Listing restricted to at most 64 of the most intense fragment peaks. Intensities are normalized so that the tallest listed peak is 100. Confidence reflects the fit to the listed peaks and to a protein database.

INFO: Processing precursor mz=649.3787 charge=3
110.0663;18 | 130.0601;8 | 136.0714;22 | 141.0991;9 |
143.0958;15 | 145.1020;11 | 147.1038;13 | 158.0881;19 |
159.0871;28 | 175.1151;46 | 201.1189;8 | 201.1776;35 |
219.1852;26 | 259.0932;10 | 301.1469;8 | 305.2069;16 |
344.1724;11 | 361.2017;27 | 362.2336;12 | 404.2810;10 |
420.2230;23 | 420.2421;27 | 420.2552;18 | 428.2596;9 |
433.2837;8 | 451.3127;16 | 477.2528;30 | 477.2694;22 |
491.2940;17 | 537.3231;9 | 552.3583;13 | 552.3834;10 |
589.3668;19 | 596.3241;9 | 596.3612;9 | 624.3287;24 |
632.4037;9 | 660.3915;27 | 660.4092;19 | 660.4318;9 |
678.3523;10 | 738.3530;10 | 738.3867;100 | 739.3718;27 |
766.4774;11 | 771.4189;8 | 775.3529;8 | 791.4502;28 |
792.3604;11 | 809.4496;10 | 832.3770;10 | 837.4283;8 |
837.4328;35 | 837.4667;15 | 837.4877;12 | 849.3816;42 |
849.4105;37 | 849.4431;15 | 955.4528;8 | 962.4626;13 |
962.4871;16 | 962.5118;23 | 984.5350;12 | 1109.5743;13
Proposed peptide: (itraq8)-GAVGAMLVYDITK(itraq8) - 0.90
Mods: an iTRAQ 8-plex tag on the N-terminus and an iTRAQ 8-plex tag on K13
Molecular formula: C74[13C]14H148N20[15N]2O24S
Error: -1.3 ppm
Matched intensity: 11%
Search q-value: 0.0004
From protein: Ras-related protein (Ahy_A03g010616, A0A445DMY3)
Protein's organism: Arachis hypogaea
Stretches of unproven order: A2-G4, L7-I11
Labelled peaks: 362.2336 -> b1; 451.3127 -> y1; 552.3583 -> y2; 589.3668 -> b4; 632.4037 -> a5; 660.3915 -> b5; 791.4502 -> b6

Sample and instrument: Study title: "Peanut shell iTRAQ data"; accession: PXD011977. The sample was obtained from Arachis hypogaea. The sample was digested using trypsin. Spectrometer: TripleTOF 5600.